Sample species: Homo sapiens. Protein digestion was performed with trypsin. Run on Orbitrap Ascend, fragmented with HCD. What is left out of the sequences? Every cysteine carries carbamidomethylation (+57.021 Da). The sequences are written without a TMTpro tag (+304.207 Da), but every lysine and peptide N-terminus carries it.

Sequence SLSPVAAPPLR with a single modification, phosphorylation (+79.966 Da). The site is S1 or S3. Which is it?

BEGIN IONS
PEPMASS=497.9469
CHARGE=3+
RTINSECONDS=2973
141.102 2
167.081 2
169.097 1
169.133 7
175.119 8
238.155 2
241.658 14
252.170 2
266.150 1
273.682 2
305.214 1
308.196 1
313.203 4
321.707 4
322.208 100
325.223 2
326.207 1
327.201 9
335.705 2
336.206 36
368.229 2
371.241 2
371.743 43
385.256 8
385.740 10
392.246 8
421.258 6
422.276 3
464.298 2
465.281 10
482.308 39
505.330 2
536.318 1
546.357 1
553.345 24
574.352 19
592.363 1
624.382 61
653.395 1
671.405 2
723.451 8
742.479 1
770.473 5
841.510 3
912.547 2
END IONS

S3 carries the modification: SLS[Phospho]PVAAPPLR. Ion(s) b1 at 392.246 and b2 at 505.330: match for S3, no match for S1.

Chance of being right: 99%
Peak identities:
int(AP-CO) 141.102
int(AP) 169.097
y1 175.119
y4²⁺ 241.658
int(APP) 266.150
cleaved tag 305.214
int(PPL) 308.196
y3-NH3 368.229
y3 385.256
b1 392.246
y4-H2O 464.298
y4 482.308
b2 505.330
y5-NH3 536.318
y5 553.345
b3-H3PO4 574.352
y6 624.382
b4-H3PO4 671.405
y7 723.451
b5-H3PO4 770.473
b6-H3PO4 841.510
b7-H3PO4 912.547